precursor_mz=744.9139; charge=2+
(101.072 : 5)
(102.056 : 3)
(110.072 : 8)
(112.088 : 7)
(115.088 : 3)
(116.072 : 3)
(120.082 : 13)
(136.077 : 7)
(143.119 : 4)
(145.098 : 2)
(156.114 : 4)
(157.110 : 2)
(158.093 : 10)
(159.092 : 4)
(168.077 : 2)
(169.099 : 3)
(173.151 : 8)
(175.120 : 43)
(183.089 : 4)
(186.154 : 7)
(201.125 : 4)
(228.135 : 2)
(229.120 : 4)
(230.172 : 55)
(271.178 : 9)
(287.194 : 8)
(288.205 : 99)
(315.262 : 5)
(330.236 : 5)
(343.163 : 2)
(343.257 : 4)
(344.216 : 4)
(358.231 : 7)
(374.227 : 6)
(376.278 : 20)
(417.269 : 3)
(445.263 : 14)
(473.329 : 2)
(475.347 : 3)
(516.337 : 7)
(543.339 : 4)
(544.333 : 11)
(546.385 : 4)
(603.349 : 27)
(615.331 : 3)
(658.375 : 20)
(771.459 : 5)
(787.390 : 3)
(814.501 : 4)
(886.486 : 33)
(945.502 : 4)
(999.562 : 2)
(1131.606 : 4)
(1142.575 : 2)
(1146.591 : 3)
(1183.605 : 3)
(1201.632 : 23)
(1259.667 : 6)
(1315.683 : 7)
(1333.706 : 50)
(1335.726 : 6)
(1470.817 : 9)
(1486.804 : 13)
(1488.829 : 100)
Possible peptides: {"(tmt)-GASVNIDLSDLR": 0.99}
Modifications: a TMT 6/10/11-plex tag on the N-terminus
Theoretical neutral mass: 1487.8147 Da
Mass error: -0.9 ppm
Bond coverage: 10 of 11
Taxon: Cupriavidus necator
Assigned peaks:
- 175.120: y1
- 288.205: y2
- 603.349: y5
- 945.502: y8
- 1131.606: y10
- 287.194: b1
- 358.231: b2
- 445.263: b3
- 544.333: b4
- 658.375: b5
- 771.459: b6
- 886.486: b7
- 999.562: b8
- 1201.632: b10
- 157.110: y1-H2O
- 158.093: y1-NH3
- 271.178: y2-NH3
- 330.236: a2
- 417.269: a3
- 516.337: a4
- 1488.829: parent
- 201.125: internal-LS
- 228.135: internal-NI
- 229.120: internal-ID
- 343.163: internal-NID
- 112.088: Imm-R-NH3
- 230.172: cleaved tag

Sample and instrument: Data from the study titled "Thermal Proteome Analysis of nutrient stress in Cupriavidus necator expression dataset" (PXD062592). The origin of the sample is Cupriavidus necator H16. Sample conditions: strain: H16; material: cells. Enzyme used for proteolysis: trypsin. The spectra were recorded on Q Exactive. Note that fragments of known charge are reported as if singly charged.